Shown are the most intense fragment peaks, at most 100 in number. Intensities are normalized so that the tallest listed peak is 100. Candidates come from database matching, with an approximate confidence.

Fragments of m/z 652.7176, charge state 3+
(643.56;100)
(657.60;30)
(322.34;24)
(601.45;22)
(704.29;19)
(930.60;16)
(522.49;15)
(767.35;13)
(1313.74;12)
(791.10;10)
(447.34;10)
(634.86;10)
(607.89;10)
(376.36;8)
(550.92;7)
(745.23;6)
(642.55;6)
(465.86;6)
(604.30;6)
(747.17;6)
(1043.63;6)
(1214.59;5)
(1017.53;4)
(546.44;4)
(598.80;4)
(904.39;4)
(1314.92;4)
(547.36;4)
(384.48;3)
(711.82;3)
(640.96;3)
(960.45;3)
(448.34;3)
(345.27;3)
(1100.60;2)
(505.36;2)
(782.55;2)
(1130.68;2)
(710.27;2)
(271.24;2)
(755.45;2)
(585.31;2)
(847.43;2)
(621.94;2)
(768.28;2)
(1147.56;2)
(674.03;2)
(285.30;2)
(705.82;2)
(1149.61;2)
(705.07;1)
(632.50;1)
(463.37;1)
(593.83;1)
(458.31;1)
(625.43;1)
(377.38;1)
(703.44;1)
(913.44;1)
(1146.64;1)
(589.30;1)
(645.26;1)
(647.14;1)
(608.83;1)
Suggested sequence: [+229.1629]-FQVYYLGNVPVAK[+229.1629]
Est. probability: 0.99
Lower-ranked matches: none
Modified residues: a TMT 6/10/11-plex tag on the N-terminus and a TMT 6/10/11-plex tag on K13
Error: +1.2 ppm
Share of listed intensity explained: 65%
Backbone bonds with an ion: 11 of 12
Protein match: Amyloid beta precursor protein binding family B member 1 (Apbb1, Q9QXJ1)
Protein positions: 543-555
Taxon: Mus musculus
Identified fragments: 376.36 y1, 447.34 y2, 546.44 y3, 643.56 y4, 322.34 y4(2+), 505.36 b2, 604.30 b3, 767.35 b4, 930.60 b5, 1043.63 b6, 522.49 b6(2+), 1100.60 b7, 550.92 b7(2+), 1214.59 b8, 607.89 b8(2+), 1313.74 b9, 657.60 b9(2+), 598.80 b8-H2O(2+), 448.34 y2 13C, 768.28 b4 13C, 1314.92 b9 13C

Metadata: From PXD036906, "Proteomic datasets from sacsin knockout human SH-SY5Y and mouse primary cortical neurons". The sample was prepared from Mus musculus. For digestion, trypsin was used. Fragmentation was done with CID. Fragment masses are of low resolution, good to about 0.5 m/z.